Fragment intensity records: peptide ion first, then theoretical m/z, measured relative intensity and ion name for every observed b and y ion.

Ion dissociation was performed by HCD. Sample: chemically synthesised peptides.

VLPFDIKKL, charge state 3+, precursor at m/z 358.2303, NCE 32
- 132.102	20 <y1>
- 213.160	27 <b2>
- 251.192	13 <y4 2+>
- 260.197	100 <y2>
- 382.239	6 <y6 2+>
- 388.292	73 <y3>
- 430.766	44 <y7 2+>
- 501.376	25 <y4>
- 616.403	45 <y5>
- 763.471	54 <y6>
- 860.524	5 <y7>

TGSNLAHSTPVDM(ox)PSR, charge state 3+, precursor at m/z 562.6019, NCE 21
- 159.076	40 <b2>
- 311.137	32 <y5 2+>
- 359.204	27 <y3>
- 409.197	100 <y7 2+>
- 435.209	22 <b9 2+>
- 483.736	13 <b10 2+>
- 506.239	20 <y4>
- 533.270	18 <b11 2+>
- 544.273	11 <b6>
- 571.767	11 <y10 2+>
- 590.783	10 <b12 2+>
- 607.285	27 <y11 2+>
- 621.266	34 <y5>
- 663.827	10 <y12 2+>
- 681.331	9 <b7>
- 720.334	11 <y6>
- 720.849	24 <y13 2+>
- 764.365	63 <y14 2+>
- 792.875	26 <y15 2+>
- 817.387	57 <y7>
- 869.411	40 <b9>

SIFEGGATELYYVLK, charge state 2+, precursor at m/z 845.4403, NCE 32
- 147.113	16 <y1>
- 201.123	80 <b2>
- 260.197	26 <y2>
- 348.192	26 <b3>
- 359.265	21 <y3>
- 477.234	3 <b4>
- 522.329	37 <y4>
- 685.392	31 <y5>
- 798.476	20 <y6>
- 927.519	22 <y7>
- 1028.566	41 <y8>
- 1099.603	15 <y9>
- 1156.625	26 <y10>
- 1213.646	100 <y11>
- 1342.689	35 <y12>
- 1489.757	18 <y13>

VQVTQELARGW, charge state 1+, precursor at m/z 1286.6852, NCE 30
- 228.134	40 <b2>
- 418.220	22 <y3>
- 489.257	17 <y4>
- 556.309	18 <b5>
- 602.341	82 <y5>
- 685.352	50 <b6>
- 798.436	30 <b7>
- 869.473	24 <b8>
- 1025.574	100 <b9>
- 1082.595	36 <b10>

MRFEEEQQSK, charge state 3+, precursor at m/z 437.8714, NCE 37
- 144.578	1 <b2 2+>
- 147.113	41 <y1>
- 218.112	1 <b3 2+>
- 234.145	71 <y2>
- 245.635	1 <y4 2+>
- 282.634	3 <b4 2+>
- 288.149	100 <b2>
- 347.155	1 <b5 2+>
- 362.203	18 <y3>
- 435.217	30 <b3>
- 439.199	1 <y7 2+>
- 490.262	14 <y4>
- 564.260	91 <b4>
- 590.783	2 <y9 2+>
- 619.305	15 <y5>
- 693.302	45 <b5>
- 748.347	4 <y6>
- 822.345	10 <b6>
- 877.390	1 <y7>
- 950.404	2 <b7>